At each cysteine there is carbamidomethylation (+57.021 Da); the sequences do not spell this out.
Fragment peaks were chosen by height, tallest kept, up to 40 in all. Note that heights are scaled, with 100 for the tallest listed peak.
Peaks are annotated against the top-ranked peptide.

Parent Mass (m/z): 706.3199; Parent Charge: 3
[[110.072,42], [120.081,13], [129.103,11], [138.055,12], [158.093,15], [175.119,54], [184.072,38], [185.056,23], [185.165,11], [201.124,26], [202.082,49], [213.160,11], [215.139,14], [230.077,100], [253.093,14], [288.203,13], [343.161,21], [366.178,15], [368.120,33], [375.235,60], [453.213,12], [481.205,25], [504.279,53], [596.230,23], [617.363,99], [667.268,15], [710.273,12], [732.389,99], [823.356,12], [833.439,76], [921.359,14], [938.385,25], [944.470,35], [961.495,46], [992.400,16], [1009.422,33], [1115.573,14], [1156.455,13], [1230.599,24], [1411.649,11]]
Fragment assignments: 230.077 = b2, 617.363 = y5, 732.389 = y6, 833.439 = y7, 375.235 = y3, 175.119 = y1, 504.279 = y4, 202.082 = a2, 961.495 = y8, 110.072 = immonium H, 1009.422 = b9, 368.120 = int. DDH, 201.124 = int. SL, 938.385 = b8, 481.205 = int. IDDH, 1230.599 = y11-CH4SO, 343.161 = b3, 992.400 = b9-NH3, 158.093 = y1-NH3, 366.178 = int. DHL, 253.093 = int. DH, 921.359 = b8-NH3, 1115.573 = y10-CH4SO, 1156.455 = b10, 288.203 = y2, 710.273 = b6, 823.356 = b7
Possible peptides:
  NDIDDHLDAM[Oxidation]QTDLESLR, 0.99
PTMs: oxidation on M10 | Precursor mass error: -0.0 ppm | Bond coverage: 14 of 17 | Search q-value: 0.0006

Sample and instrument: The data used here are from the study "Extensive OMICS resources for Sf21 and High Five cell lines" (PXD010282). Species listed for the study: Spodoptera frugiperda and Trichoplusia ni. The sample: strain: Sf21; material: cells; extract: tryptic peptides, high pH reversed-phase prefractionated; method: MaxQuant Andromeda peak list, HCD FTMS. Proteolytic enzyme: trypsin. Processing: isotope clusters collapsed and converted to charge 1; other peaks left as measured.